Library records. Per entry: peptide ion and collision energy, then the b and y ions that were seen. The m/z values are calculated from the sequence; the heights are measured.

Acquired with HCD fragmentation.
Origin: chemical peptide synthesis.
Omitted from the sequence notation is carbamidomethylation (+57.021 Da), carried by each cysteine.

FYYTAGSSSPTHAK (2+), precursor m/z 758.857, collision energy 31
Mz:147.113 h:4 ann:y1
Mz:218.150 h:7 ann:y2
Mz:311.139 h:80 ann:b2
Mz:355.209 h:16 ann:y3
Mz:436.217 h:2 ann:y9^2
Mz:456.257 h:4 ann:y4
Mz:471.736 h:5 ann:y10^2
Mz:474.202 h:13 ann:b3
Mz:522.259 h:7 ann:y11^2
Mz:553.309 h:35 ann:y5
Mz:575.250 h:7 ann:b4
Mz:603.791 h:12 ann:y12^2
Mz:640.341 h:17 ann:y6
Mz:646.287 h:2 ann:b5
Mz:685.323 h:4 ann:y13^2
Mz:727.373 h:19 ann:y7
Mz:790.341 h:1 ann:b7
Mz:814.405 h:23 ann:y8
Mz:871.427 h:100 ann:y9
Mz:942.464 h:75 ann:y10
Mz:1043.512 h:80 ann:y11
Mz:1206.575 h:52 ann:y12
Mz:1369.638 h:2 ann:y13

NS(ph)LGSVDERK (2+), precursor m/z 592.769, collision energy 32
Mz:147.113 h:10 ann:y1
Mz:303.214 h:9 ann:y2
Mz:367.196 h:4 ann:y6^2
Mz:395.706 h:8 ann:y7^2
Mz:432.257 h:30 ann:y3
Mz:452.248 h:8 ann:y8^2
Mz:547.283 h:20 ann:y4
Mz:646.352 h:13 ann:y5
Mz:733.384 h:19 ann:y6
Mz:790.405 h:100 ann:y7
Mz:903.489 h:10 ann:y8

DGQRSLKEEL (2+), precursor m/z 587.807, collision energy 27
Mz:132.102 h:18 ann:y1
Mz:261.145 h:7 ann:y2
Mz:390.187 h:7 ann:y3
Mz:393.217 h:5 ann:b7^2
Mz:457.215 h:5 ann:b4
Mz:457.738 h:38 ann:b8^2
Mz:518.282 h:10 ann:y4
Mz:522.259 h:100 ann:b9^2
Mz:530.293 h:44 ann:y9^2
Mz:657.331 h:33 ann:b6
Mz:785.426 h:52 ann:b7
Mz:914.469 h:31 ann:b8
Mz:1043.512 h:5 ann:b9

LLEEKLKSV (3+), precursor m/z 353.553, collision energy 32
Mz:118.086 h:56 ann:y1
Mz:205.118 h:94 ann:y2
Mz:227.175 h:22 ann:b2
Mz:287.700 h:6 ann:y5^2
Mz:333.213 h:100 ann:y3
Mz:352.221 h:8 ann:y6^2
Mz:356.218 h:4 ann:b3
Mz:416.742 h:10 ann:y7^2
Mz:446.297 h:48 ann:y4
Mz:473.284 h:34 ann:y8^2
Mz:574.392 h:56 ann:y5
Mz:613.356 h:40 ann:b5
Mz:703.435 h:74 ann:y6
Mz:832.477 h:56 ann:y7

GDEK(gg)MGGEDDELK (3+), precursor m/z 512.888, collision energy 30
Mz:147.113 h:27 ann:y1
Mz:173.056 h:32 ann:b2
Mz:260.197 h:24 ann:y2
Mz:272.622 h:4 ann:b4^2
Mz:302.098 h:8 ann:b3
Mz:338.142 h:2 ann:b5^2
Mz:366.653 h:1 ann:b6^2
Mz:374.672 h:2 ann:y6^2
Mz:389.239 h:8 ann:y3
Mz:403.182 h:4 ann:y7^2
Mz:431.693 h:4 ann:y8^2
Mz:497.213 h:5 ann:y9^2
Mz:504.266 h:20 ann:y4
Mz:544.236 h:25 ann:b4
Mz:618.282 h:22 ann:y10^2
Mz:619.293 h:64 ann:y5
Mz:675.277 h:7 ann:b5
Mz:682.804 h:2 ann:y11^2
Mz:732.298 h:7 ann:b6
Mz:748.336 h:19 ann:y6
Mz:789.320 h:3 ann:b7
Mz:805.357 h:38 ann:y7
Mz:862.379 h:100 ann:y8
Mz:993.419 h:25 ann:y9

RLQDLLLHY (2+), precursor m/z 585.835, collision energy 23
Mz:182.081 h:2 ann:y1
Mz:319.140 h:38 ann:y2
Mz:370.227 h:1 ann:b6^2
Mz:426.769 h:2 ann:b7^2
Mz:432.224 h:9 ann:y3
Mz:495.298 h:100 ann:b8^2
Mz:513.278 h:18 ann:b4
Mz:545.308 h:2 ann:y4
Mz:626.362 h:4 ann:b5
Mz:658.392 h:15 ann:y5
Mz:739.446 h:13 ann:b6
Mz:852.530 h:68 ann:b7

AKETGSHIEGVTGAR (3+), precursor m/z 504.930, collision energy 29
Mz:175.119 h:4 ann:y1
Mz:200.139 h:20 ann:b2
Mz:303.178 h:5 ann:y3
Mz:329.182 h:8 ann:b3
Mz:356.175 h:16 ann:b7^2
Mz:401.725 h:2 ann:y8^2
Mz:404.225 h:14 ann:y4
Mz:412.717 h:4 ann:b8^2
Mz:470.254 h:15 ann:y9^2
Mz:477.238 h:6 ann:b9^2
Mz:503.294 h:4 ann:y5
Mz:505.749 h:4 ann:b10^2
Mz:513.770 h:5 ann:y10^2
Mz:542.281 h:15 ann:y11^2
Mz:560.315 h:40 ann:y6
Mz:574.283 h:2 ann:b6
Mz:592.805 h:47 ann:y12^2
Mz:657.326 h:100 ann:y13^2
Mz:689.358 h:66 ann:y7
Mz:711.342 h:17 ann:b7
Mz:721.373 h:4 ann:y14^2
Mz:802.442 h:24 ann:y8
Mz:939.501 h:4 ann:y9
Mz:1083.554 h:2 ann:y11

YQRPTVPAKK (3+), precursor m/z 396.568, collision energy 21
Mz:147.113 h:7 ann:y1
Mz:222.152 h:57 ann:y4^2
Mz:224.619 h:2 ann:b3^2
Mz:271.687 h:1 ann:y5^2
Mz:275.208 h:4 ann:y2
Mz:292.129 h:4 ann:b2
Mz:323.669 h:16 ann:b5^2
Mz:346.245 h:5 ann:y3
Mz:370.737 h:2 ann:y7^2
Mz:373.203 h:23 ann:b6^2
Mz:421.730 h:1 ann:b7^2
Mz:443.298 h:100 ann:y4
Mz:448.230 h:3 ann:b3
Mz:448.787 h:25 ann:y8^2
Mz:512.817 h:38 ann:y9^2
Mz:521.296 h:2 ann:b9^2
Mz:542.366 h:2 ann:y5
Mz:646.331 h:33 ann:b5
Mz:745.399 h:24 ann:b6
Mz:913.489 h:3 ann:b8

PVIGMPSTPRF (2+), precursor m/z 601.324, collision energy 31
Mz:197.128 h:79 ann:b2
Mz:310.213 h:14 ann:b3
Mz:352.690 h:7 ann:y6^2
Mz:367.234 h:26 ann:b4
Mz:418.210 h:2 ann:y7^2
Mz:419.240 h:4 ann:y3
Mz:498.274 h:10 ann:b5
Mz:503.263 h:2 ann:y9^2
Mz:520.288 h:2 ann:y4
Mz:595.327 h:2 ann:b6
Mz:607.320 h:4 ann:y5
Mz:704.373 h:100 ann:y6
Mz:835.413 h:12 ann:y7
Mz:892.435 h:64 ann:y8
Mz:1005.519 h:77 ann:y9
Mz:1104.587 h:8 ann:y10

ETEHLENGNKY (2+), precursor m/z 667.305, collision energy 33
Mz:182.081 h:30 ann:y1
Mz:231.098 h:18 ann:b2
Mz:310.176 h:97 ann:y2
Mz:360.140 h:9 ann:b3
Mz:424.219 h:11 ann:y3
Mz:481.241 h:32 ann:y4
Mz:487.738 h:69 ann:y8^2
Mz:497.199 h:77 ann:b4
Mz:552.259 h:18 ann:y9^2
Mz:576.768 h:29 ann:b10^2
Mz:595.283 h:46 ann:y5
Mz:602.783 h:10 ann:y10^2
Mz:610.283 h:91 ann:b5
Mz:724.326 h:60 ann:y6
Mz:739.326 h:73 ann:b6
Mz:837.410 h:76 ann:y7
Mz:853.369 h:40 ann:b7
Mz:910.390 h:51 ann:b8
Mz:974.469 h:49 ann:y8
Mz:1024.433 h:100 ann:b9
Mz:1103.512 h:20 ann:y9

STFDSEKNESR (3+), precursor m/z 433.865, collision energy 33
Mz:175.119 h:39 ann:y1
Mz:189.087 h:38 ann:b2
Mz:262.151 h:56 ann:y2
Mz:317.169 h:23 ann:y5^2
Mz:381.691 h:5 ann:y6^2
Mz:391.194 h:29 ann:y3
Mz:425.207 h:62 ann:y7^2
Mz:482.720 h:73 ann:y8^2
Mz:505.237 h:100 ann:y4
Mz:556.254 h:75 ann:y9^2
Mz:606.778 h:11 ann:y10^2
Mz:633.331 h:74 ann:y5
Mz:762.374 h:27 ann:y6
Mz:849.406 h:60 ann:y7
Mz:964.433 h:41 ann:y8